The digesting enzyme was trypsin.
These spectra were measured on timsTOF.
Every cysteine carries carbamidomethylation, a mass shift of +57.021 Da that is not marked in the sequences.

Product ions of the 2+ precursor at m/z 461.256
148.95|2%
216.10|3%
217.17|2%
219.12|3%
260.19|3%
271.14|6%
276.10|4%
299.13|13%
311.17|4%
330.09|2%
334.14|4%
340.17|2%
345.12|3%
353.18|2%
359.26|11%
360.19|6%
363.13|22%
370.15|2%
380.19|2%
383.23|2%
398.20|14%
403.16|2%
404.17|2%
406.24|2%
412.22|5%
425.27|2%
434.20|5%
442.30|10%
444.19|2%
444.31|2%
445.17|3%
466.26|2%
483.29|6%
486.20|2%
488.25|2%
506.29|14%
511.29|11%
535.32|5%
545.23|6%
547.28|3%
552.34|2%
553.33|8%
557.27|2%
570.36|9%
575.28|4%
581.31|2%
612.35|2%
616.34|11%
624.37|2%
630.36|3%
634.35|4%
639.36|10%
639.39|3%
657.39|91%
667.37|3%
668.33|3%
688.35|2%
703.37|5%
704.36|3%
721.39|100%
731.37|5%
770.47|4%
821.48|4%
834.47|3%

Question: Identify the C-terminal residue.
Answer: Lysine [K].

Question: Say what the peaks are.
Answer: 260.19 is y2, 345.12 is internal-SQM(ox)-H2O, 359.26 is y3, 360.19 is internal-M(ox)VL, 363.13 is internal-SQM(ox), 398.20 is b4-H2O, 442.30 is y4-CH4SO, 488.25 is internal-QM(ox)VL, 506.29 is y4, 545.23 is b5-H2O, 570.36 is y5-CH4SO, 634.35 is y5, 657.39 is y6-CH4SO, 703.37 is y6-H2O, 704.36 is y6-NH3, 721.39 is y6, 770.47 is y7-CH4SO, 834.47 is y7

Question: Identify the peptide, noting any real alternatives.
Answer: SLSQM(ox)VLK
Estimated confidence: high

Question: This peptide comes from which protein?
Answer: Protein-arginine deiminase (PADI6, A0AAA9TGP5), residues 178 to 185.

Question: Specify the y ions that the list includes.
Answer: y2, y3, y4, y5, y6 and y7.

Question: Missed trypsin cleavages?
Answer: No missed sites.

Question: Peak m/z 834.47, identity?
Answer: The ion y7 gives the peak at m/z 834.47; it corresponds to the last 7 residues (LSQMVLK), charge 1+.